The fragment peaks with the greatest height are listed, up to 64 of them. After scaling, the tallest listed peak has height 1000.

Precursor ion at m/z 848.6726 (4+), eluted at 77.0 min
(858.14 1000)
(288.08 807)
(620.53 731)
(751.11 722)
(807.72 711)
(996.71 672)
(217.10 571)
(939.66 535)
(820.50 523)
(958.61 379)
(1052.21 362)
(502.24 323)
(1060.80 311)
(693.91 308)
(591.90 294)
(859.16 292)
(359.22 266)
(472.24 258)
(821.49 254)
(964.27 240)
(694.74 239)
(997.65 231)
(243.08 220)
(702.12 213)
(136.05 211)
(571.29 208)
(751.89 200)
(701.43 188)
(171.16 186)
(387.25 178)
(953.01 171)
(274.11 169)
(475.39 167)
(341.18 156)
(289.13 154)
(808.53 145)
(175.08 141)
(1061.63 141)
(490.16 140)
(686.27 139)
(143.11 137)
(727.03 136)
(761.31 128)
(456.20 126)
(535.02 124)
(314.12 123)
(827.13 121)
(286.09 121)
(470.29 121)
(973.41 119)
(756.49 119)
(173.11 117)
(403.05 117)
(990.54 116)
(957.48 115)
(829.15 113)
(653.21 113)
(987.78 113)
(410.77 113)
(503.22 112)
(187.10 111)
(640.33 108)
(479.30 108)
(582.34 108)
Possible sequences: {"TDAVDPTTGDVSIQNYTINFGPQHPAAHGVLR": "98%"}
Modifications: none
Precursor error: +0.6 ppm
Explained intensity: 54%
Bond coverage: 16 of 31
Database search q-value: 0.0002
Peaks accounted for: 136.05: Y immonium, 175.08: y1, 217.10: b2, 288.08: b3, 359.22: a4, 387.25: y3, 410.77: y8^2, 479.30: y9^2, 502.24: b5, 503.22: b5+i, 571.29: a6, 591.90: y11^2, 620.53: y12^2, 693.91: y13^2, 751.11: y14^2, 820.50: y8, 821.49: y8+i, 858.14: y16^2, 939.66: y17^2, 957.48: y9, 973.41: b10, 996.71: y18^2, 1060.80: y19^2

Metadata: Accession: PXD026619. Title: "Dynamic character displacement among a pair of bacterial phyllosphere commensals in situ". The study covers Rhizobium sp. Leaf68 and Sphingomonas sp. Leaf257. The sample was digested using trypsin. Recorded with HCD fragmentation (instrument: Orbitrap Fusion). Fragments were measured at unit resolution, so match them within 0.5 m/z.